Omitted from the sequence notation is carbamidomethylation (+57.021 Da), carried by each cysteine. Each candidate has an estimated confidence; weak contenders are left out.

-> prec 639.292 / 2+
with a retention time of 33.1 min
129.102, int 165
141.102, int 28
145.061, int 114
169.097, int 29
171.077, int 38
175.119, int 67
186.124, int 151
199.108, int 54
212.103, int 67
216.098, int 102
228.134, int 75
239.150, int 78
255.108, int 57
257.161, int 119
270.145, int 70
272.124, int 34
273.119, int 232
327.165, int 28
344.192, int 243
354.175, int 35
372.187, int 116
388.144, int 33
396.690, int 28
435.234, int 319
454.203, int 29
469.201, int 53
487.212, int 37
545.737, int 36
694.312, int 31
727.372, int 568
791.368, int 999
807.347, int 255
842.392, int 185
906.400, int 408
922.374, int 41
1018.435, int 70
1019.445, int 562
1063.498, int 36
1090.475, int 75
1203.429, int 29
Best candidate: SGAGVDPATAM[Oxidation]ER - secure, 99%
Modified residues: oxidation on M11
Chemical formula: C50H84N16O21S
Intensity explained: 57%
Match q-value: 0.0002
Peak identities: 175.119 = y(1) +R; 694.312 = y(6); 791.368 = y(7) +P; 906.400 = y(8) +D; 145.061 = b(2) +SG; 216.098 = b(3) +A; 273.119 = b(4) +G; 372.187 = b(5) +V; 487.212 = b(6) +D; 727.372 = y(7)-64; 255.108 = b(4)-18; 354.175 = b(5)-18; 469.201 = b(6)-18; 344.192 = a(5); 228.134 = int(AGV); 270.145 = int(PAT); 272.124 = int(GVD)

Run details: Source species: Drosophila melanogaster. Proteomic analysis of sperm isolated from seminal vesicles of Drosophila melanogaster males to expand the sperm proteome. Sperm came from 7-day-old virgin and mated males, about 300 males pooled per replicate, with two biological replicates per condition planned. The sample: strain: w1118; material: sperm from seminal vesicles; time: 7 days old; medium: cornmeal medium. The enzyme used for digestion was trypsin. Analysis was carried out on Q Exactive.